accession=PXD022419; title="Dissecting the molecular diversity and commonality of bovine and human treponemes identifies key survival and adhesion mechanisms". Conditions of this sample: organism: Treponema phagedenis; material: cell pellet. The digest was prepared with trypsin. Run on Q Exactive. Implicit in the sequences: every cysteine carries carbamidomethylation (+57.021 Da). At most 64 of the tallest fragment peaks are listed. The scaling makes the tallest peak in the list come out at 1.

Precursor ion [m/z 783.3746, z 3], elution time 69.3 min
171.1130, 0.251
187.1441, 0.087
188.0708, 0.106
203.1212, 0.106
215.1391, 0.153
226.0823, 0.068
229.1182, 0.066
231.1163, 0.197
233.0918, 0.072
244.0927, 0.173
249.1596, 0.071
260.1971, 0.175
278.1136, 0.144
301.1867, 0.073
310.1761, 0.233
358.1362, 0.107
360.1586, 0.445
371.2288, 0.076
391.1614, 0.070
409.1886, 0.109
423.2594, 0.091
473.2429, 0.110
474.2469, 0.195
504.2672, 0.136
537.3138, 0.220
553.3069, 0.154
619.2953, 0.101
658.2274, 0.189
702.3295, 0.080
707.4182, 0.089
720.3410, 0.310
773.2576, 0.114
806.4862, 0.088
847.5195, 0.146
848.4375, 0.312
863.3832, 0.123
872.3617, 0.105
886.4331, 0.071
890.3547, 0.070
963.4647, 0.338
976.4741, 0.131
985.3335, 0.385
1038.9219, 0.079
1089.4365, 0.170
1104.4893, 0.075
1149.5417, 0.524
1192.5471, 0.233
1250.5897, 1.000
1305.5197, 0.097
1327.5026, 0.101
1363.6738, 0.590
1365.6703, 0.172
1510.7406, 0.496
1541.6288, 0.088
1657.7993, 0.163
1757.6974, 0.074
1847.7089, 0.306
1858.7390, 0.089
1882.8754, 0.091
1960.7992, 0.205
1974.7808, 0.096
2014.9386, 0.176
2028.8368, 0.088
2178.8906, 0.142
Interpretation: GLYNENFFLTWDKTDDELK (99%)
PTMs: none
Mass error: +0.5 ppm
Share of listed intensity explained: 51%
Bond coverage: 14 of 18
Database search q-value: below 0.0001
Protein: Knotted carbamoyltransferase YgeW (ygeW, A0A0B7GWW4)
Precursor neutral mass: 2347.102 Da
Residues whose order the peaks leave open: G1-L2, N4-E5, D16-E17, L18-K19
Ion assignments:
171.1130, 0.251 b2
187.1441, 0.087 internal-LT-28
188.0708, 0.106 unassigned
203.1212, 0.106 unassigned
215.1391, 0.153 internal-LT
226.0823, 0.068 internal-NE-18
229.1182, 0.066 unassigned
231.1163, 0.197 unassigned
233.0918, 0.072 unassigned
244.0927, 0.173 internal-NE
249.1596, 0.071 unassigned
260.1971, 0.175 y2
278.1136, 0.144 internal-YN
301.1867, 0.073 unassigned
310.1761, 0.233 unassigned
358.1362, 0.107 internal-NEN
360.1586, 0.445 unassigned
371.2288, 0.076 y3-18
391.1614, 0.070 internal-ENF
409.1886, 0.109 internal-NFF
423.2594, 0.091 unassigned
473.2429, 0.110 unassigned
474.2469, 0.195 unassigned
504.2672, 0.136 y4
537.3138, 0.220 unassigned
553.3069, 0.154 unassigned
619.2953, 0.101 y5
658.2274, 0.189 unassigned
702.3295, 0.080 y6-18
707.4182, 0.089 unassigned
720.3410, 0.310 y6
773.2576, 0.114 unassigned
806.4862, 0.088 unassigned
847.5195, 0.146 unassigned
848.4375, 0.312 y7
863.3832, 0.123 unassigned
872.3617, 0.105 unassigned
886.4331, 0.071 y14^2+
890.3547, 0.070 unassigned
963.4647, 0.338 y8
976.4741, 0.131 unassigned
985.3335, 0.385 unassigned
1038.9219, 0.079 unassigned
1089.4365, 0.170 unassigned
1104.4893, 0.075 unassigned
1149.5417, 0.524 y9
1192.5471, 0.233 unassigned
1250.5897, 1.000 y10
1305.5197, 0.097 unassigned
1327.5026, 0.101 unassigned
1363.6738, 0.590 y11
1365.6703, 0.172 unassigned
1510.7406, 0.496 y12
1541.6288, 0.088 unassigned
1657.7993, 0.163 y13
1757.6974, 0.074 unassigned
1847.7089, 0.306 unassigned
1858.7390, 0.089 unassigned
1882.8754, 0.091 y15-18
1960.7992, 0.205 unassigned
1974.7808, 0.096 unassigned
2014.9386, 0.176 y16
2028.8368, 0.088 unassigned
2178.8906, 0.142 unassigned